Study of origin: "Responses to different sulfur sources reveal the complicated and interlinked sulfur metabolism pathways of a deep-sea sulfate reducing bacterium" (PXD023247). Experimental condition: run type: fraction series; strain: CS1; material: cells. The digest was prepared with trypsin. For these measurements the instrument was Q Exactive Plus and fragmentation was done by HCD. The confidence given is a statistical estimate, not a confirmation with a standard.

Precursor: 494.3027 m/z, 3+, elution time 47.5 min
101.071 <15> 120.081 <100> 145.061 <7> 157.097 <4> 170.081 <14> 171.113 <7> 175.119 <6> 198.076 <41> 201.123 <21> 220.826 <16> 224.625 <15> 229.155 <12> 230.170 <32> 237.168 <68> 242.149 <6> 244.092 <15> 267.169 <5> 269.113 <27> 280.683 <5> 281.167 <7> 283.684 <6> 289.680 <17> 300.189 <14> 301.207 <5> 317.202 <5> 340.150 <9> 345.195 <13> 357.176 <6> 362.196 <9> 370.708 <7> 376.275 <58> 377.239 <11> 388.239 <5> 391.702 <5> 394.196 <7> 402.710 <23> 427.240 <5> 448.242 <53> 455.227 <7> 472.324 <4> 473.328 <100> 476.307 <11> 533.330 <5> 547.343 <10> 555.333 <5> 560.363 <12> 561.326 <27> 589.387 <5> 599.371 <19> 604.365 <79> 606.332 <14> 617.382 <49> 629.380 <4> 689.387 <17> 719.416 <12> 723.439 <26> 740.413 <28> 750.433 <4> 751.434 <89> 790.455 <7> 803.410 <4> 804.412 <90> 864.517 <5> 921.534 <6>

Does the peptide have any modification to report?
Modified: yes (a TMT 6/10/11-plex tag on the N-terminus and a TMT 6/10/11-plex tag on K10).

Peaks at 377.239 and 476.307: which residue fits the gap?
The interval measures 99.068 and matches valine (V), residue mass 99.068.

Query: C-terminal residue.
K, lysine.

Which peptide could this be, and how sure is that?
{"(tmt)-FVAGFIGSPK(tmt)": "99%"}

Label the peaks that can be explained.
120.081	immonium F
145.061	internal-GS
171.113	internal-VA
230.170	cleaved tag
237.168	y2++
280.683	y3++
300.189	y4-H2O++
376.275	y1
377.239	b1
473.328	y2
476.307	b2
547.343	b3
560.363	y3
599.371	y4-H2O
604.365	b4
617.382	y4
723.439	a5
751.434	b5
864.517	b6
921.534	b7

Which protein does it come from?
ABC transporter ATP-binding protein (DQK91_11135, A0A6P1ZG30), residues 229 to 238.

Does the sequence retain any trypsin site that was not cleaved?
The peptide contains none.

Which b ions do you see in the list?
b1, b2, b3, b4, b5, b6 and b7.